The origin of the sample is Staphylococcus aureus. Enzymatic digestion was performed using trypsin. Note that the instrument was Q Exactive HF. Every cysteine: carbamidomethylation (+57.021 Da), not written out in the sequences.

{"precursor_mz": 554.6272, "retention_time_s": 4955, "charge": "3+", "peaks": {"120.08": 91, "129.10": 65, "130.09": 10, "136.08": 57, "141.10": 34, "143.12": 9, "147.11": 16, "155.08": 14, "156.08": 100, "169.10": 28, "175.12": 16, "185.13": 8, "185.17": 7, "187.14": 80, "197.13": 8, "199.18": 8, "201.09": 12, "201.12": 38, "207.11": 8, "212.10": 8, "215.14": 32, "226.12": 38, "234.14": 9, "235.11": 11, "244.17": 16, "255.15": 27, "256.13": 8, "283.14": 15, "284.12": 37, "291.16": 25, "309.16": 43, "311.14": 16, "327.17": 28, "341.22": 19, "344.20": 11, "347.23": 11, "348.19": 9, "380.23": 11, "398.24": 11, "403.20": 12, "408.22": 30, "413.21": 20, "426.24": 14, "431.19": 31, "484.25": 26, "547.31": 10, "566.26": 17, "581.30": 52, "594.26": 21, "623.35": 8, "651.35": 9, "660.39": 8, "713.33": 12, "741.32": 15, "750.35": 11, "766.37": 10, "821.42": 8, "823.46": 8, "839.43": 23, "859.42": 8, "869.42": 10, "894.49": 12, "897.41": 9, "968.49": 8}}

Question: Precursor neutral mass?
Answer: 1660.860 Da, found by subtracting 1.00728 from the m/z and multiplying the difference by 3.

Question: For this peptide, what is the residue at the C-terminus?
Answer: Residue: histidine (H).

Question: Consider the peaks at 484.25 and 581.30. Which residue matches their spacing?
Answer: They sit 97.05 apart, and that matches proline (P) (residue mass 97.05).

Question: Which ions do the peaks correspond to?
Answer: 156.08 y1 +H | 255.15 y2 +V | 413.21 y4 +GT | 207.11 y4++ | 484.25 y5 +A | 581.30 y6 +P | 291.16 y6++ | 821.42 b7 | 968.49 b8 +F | 226.12 internal PAG | 284.12 internal PGE | 327.17 internal PAGT | 426.24 internal PAGTV | 431.19 internal PGEF | 594.26 internal PGEFY | 741.32 internal PGEFYF | 120.08 immonium F | 136.08 immonium Y

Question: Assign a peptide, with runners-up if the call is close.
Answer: VKPGEFYFIPAGTVH, confident, 99%